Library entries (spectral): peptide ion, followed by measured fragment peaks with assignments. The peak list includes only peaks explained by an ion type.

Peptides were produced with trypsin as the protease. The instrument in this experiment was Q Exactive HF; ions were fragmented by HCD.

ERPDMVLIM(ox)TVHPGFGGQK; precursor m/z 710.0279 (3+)
BEGIN PEAKS
269.124	6% (b2-NH3),
286.151	8% (b2),
345.684	4% (y7²⁺),
414.212	11% (y8²⁺),
498.232	10% (b4),
544.251	7% (int. PGFGGQ),
551.275	5% (b9²⁺),
592.792	10% (b10-H2O²⁺),
593.304	14% (y6),
601.798	8% (b10²⁺),
629.272	4% (b5),
688.695	33% (prec-CH4SO³⁺),
690.357	100% (y7),
704.022	6% (prec-H2O³⁺),
719.865	9% (b12²⁺),
720.365	9% (b12²⁺ isotope),
728.339	13% (b6),
827.416	33% (y8),
841.424	23% (b7),
954.508	12% (b8),
991.487	8% (b18²⁺),
1027.532	17% (y10),
1101.537	6% (b9),
1174.570	6% (y11),
1184.583	4% (b10-H2O),
1202.588	6% (b10),
1301.661	18% (b11),
1438.707	4% (b12)
END PEAKS
How sure: 85%
Could also be: ERPDM(ox)VLIMTVHPGFGGQK, 10%

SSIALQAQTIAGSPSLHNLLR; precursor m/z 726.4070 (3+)
BEGIN PEAKS
157.134	15% (int. IA-CO),
175.071	17% (b2),
175.119	23% (y1),
185.128	26% (int. IA),
199.180	51% (int. LL-CO),
200.103	15% (int. QA),
227.175	21% (int. LL),
242.149	20% (int. LQ),
251.150	12% (int. LH),
270.144	75% (b3-H2O),
288.155	56% (b3),
301.149	15% (int. AQT),
313.187	21% (int. ALQ),
328.161	12% (int. QAQ),
341.181	24% (b4-H2O),
359.192	66% (b4),
454.266	16% (b5-H2O),
472.277	18% (b5),
475.283	25% (y8²⁺),
515.331	17% (y4),
547.310	13% (y10²⁺),
582.828	26% (y11²⁺),
652.387	19% (y5),
689.897	21% (y13²⁺),
745.416	21% (y14-NH3²⁺),
753.926	14% (y14²⁺),
789.442	44% (y15²⁺),
844.468	16% (y16-H2O²⁺),
844.961	35% (y16-NH3²⁺),
853.469	31% (y16²⁺),
910.011	20% (y17²⁺),
949.556	85% (y8),
1036.590	19% (y9),
1093.611	83% (y10),
1164.647	100% (y11),
1277.733	27% (y12),
1378.779	25% (y13)
END PEAKS
How sure: 99%

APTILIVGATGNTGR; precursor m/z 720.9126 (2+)
BEGIN PEAKS
169.097	9% (b2),
175.119	4% (y1),
181.097	6% (int. PT-H2O),
187.144	3% (int. TI-CO),
197.128	2% (int. TI-H2O),
199.108	7% (int. PT),
199.181	2% (int. IL-CO),
215.139	4% (int. TI),
227.175	3% (int. IL),
252.134	11% (b3-H2O),
270.145	22% (b3),
294.181	9% (int. PTI-H2O),
310.212	4% (int. TIL-H2O),
312.192	12% (int. PTI),
328.222	3% (int. TIL),
355.234	15% (a4),
365.218	17% (b4-H2O),
383.229	22% (b4),
425.276	16% (int. PTIL),
468.319	16% (a5),
478.303	14% (b5-H2O),
496.313	34% (b5),
504.251	10% (y5),
538.360	9% (int. PTILI),
581.402	8% (a6),
591.388	8% (b6-H2O),
605.300	14% (y6),
609.396	21% (b6),
637.428	4% (int. PTILIV),
676.338	22% (y7),
690.453	3% (b7-H2O),
708.463	4% (b7),
733.359	100% (y8),
832.427	94% (y9),
945.511	70% (y10),
1058.596	48% (y11),
1171.679	7% (y12),
1272.724	11% (y13)
END PEAKS
How sure: 99%

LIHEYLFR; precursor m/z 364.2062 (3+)
BEGIN PEAKS
158.092	6% (y1-NH3),
175.119	31% (y1),
199.180	9% (a2),
223.155	10% (int. IH-CO),
239.114	9% (int. HE-CO),
249.098	10% (int. HE-H2O),
251.150	51% (int. IH),
267.109	21% (int. HE),
305.161	14% (y2-NH3),
322.188	92% (y2),
380.193	15% (int. IHE),
412.161	7% (int. HEY-H2O),
418.241	5% (y3-NH3),
430.173	5% (int. HEY),
432.722	87% (y6²⁺),
435.272	45% (y3),
480.257	5% (y7-H2O²⁺),
489.264	15% (y7²⁺),
493.278	16% (b4),
543.256	6% (int. IHEY),
598.335	41% (y4),
628.345	7% (a5),
656.339	15% (b5),
709.365	11% (y5-H2O),
727.378	100% (y5),
864.436	8% (y6)
END PEAKS
How sure: 99%

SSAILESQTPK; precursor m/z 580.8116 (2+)
BEGIN PEAKS
157.061	20% (b2-H2O),
157.134	17% (int. AI-CO),
175.071	7% (b2),
185.128	9% (int. AI),
226.154	5% (y2-H2O),
228.098	67% (b3-H2O),
244.165	27% (y2),
246.108	47% (b3),
317.144	5% (int. SQT),
331.197	19% (a4),
341.181	10% (b4-H2O),
345.213	10% (y3),
359.192	23% (b4),
427.255	4% (int. AILE),
560.303	22% (y5),
671.336	7% (y6-H2O),
689.345	48% (y6),
784.416	7% (y7-H2O),
802.430	100% (y7),
915.515	20% (y8),
986.548	11% (y9)
END PEAKS
How sure: 99%